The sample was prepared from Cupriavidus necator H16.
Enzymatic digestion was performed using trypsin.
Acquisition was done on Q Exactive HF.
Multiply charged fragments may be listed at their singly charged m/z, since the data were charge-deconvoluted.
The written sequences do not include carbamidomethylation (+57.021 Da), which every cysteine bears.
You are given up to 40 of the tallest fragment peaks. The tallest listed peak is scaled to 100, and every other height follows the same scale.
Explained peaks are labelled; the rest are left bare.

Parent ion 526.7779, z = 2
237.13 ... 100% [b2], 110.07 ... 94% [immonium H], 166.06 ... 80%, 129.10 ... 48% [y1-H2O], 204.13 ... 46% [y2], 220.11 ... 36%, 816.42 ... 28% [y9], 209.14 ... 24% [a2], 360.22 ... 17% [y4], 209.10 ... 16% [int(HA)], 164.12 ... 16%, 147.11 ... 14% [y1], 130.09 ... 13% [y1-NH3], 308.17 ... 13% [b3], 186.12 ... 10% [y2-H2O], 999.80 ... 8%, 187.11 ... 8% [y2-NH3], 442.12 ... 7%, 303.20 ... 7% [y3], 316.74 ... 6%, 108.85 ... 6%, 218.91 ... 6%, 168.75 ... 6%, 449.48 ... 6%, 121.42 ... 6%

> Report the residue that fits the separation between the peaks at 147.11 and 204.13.
The residue matching the gap of 57.02 is glycine (G), residue mass 57.02.

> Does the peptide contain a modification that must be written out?
No, nothing to report.

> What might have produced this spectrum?
VHAGDNVGVGK [0.99]

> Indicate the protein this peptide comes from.
Large ribosomal subunit protein bL27 (rpmA, Q0K6P5), residues 45 to 55.

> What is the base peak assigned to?
The ion observed at m/z 237.13 is b2. It represents the first 2 residues (VH), charge 1+.